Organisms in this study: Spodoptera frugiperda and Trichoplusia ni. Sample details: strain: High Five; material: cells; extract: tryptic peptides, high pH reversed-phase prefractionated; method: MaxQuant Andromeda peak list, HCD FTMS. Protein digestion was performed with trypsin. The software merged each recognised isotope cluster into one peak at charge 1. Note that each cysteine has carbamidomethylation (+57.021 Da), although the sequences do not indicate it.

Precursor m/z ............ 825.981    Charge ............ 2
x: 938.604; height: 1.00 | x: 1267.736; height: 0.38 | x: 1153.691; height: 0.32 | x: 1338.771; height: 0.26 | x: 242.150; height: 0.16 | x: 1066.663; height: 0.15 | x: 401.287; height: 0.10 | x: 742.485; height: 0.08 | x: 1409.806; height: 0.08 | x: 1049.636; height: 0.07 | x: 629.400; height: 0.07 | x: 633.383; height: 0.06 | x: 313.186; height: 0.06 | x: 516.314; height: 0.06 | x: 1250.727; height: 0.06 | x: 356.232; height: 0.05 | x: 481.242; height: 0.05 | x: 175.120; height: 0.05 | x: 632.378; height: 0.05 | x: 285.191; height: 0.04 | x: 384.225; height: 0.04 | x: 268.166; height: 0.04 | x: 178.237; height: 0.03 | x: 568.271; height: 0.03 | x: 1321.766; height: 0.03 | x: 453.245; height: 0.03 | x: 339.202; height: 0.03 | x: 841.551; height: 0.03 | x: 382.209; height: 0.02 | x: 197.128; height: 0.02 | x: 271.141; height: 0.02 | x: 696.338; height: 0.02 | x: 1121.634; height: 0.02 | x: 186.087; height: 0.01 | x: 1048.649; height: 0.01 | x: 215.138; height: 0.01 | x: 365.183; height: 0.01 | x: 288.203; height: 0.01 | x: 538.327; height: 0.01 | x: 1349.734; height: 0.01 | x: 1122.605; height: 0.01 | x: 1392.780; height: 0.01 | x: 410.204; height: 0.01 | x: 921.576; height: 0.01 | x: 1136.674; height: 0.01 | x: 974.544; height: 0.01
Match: AGLAANSQPVLLDLLR - almost certain, 99%
Chemical formula: C73H127N21O22; Matched intensity: 88%; Cleavages seen: 13 of 15; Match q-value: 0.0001; Precursor neutral mass: 1649.947 Da
Annotation: 175.12: y_1, 186.09: internal-AN, 197.13: internal-PV, 242.15: b_3, 285.19: a_4, 288.20: y_2, 313.19: b_4, 356.23: a_5, 384.23: b_5, 401.29: y_3, 481.24: b_6-NH3, 516.31: y_4, 538.33: internal-PVLLD, 568.27: b_7-NH3, 629.40: y_5, 696.34: b_8-NH3, 742.49: y_6, 841.55: y_7, 921.58: y_8-NH3, 938.60: y_8, 1048.65: y_9-H2O, 1049.64: y_9-NH3, 1066.66: y_9, 1136.67: y_10-NH3, 1153.69: y_10, 1267.74: y_11, 1338.77: y_12, 1392.78: y_13-NH3, 1409.81: y_13